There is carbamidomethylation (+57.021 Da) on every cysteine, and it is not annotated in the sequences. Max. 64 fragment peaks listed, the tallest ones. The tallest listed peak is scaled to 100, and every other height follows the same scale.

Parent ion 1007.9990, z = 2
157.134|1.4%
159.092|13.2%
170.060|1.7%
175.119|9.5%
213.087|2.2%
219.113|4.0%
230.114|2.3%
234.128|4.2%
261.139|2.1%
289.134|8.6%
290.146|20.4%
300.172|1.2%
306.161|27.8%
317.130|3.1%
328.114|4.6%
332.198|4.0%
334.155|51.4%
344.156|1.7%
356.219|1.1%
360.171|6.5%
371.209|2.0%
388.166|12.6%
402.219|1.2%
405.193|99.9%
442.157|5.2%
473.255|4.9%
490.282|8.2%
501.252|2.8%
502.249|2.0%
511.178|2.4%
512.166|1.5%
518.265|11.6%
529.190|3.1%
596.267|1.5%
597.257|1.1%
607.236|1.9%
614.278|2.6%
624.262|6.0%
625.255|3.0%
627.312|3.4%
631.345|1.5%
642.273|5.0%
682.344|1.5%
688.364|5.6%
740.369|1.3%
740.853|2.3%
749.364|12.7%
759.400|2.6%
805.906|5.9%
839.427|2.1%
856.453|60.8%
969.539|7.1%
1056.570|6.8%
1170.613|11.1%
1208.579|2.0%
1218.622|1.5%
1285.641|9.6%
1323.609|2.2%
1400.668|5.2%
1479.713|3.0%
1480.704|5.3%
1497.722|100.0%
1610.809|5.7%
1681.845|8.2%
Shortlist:
1. WFALPDDNSLPAGILDDR: confident, 99%
PTMs: none
Formula: C91H135N23O29
Backbone bonds with an ion: 15 of 17
Measured neutral mass: 2013.983 Da
Residues whose order the peaks leave open: W1-F2
What each peak is:
imm(W)	159.092
y1	175.119
internal PD	213.087
internal FA	219.113
y2	290.146
a2	306.161
internal PDD	328.114
internal FAL	332.198
b2	334.155
b3	405.193
internal PDDN	442.157
internal PDDNS	529.190
y5	631.345
internal PDDNSL	642.273
y6	688.364
y14-NH3^2+	740.853
y14^2+	749.364
y7	759.400
y15^2+	805.906
y8-NH3	839.427
y8	856.453
y9	969.539
y10	1056.570
y11	1170.613
y12	1285.641
y13	1400.668
b14-NH3	1480.704
b15	1610.809
y16	1681.845

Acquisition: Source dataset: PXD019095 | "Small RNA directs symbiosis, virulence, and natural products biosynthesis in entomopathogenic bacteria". The biological source of the sample is Photorhabdus laumondii. The sample was digested using trypsin. The instrument was Q Exactive.